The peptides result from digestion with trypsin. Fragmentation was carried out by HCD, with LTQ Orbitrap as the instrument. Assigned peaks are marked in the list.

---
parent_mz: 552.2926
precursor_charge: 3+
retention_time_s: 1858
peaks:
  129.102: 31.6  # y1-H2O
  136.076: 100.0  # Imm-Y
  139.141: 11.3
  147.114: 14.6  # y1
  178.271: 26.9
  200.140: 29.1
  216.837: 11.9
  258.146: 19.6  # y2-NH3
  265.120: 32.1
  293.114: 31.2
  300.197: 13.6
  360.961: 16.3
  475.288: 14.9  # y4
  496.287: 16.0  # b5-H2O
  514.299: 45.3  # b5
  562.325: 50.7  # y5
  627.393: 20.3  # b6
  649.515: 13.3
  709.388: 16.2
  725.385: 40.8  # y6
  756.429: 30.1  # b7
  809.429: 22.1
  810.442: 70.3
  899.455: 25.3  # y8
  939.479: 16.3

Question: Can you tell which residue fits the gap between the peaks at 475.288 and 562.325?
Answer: A gap of 87.037 fits serine (S), residue mass 87.032.

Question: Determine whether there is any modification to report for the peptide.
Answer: No, none to report.

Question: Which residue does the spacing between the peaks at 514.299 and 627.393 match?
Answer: Difference 113.094, in line with leucine or isoleucine (L/I) (residue mass 113.084).

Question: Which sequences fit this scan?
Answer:
1) KLGQSIESSYSSIQK [99%]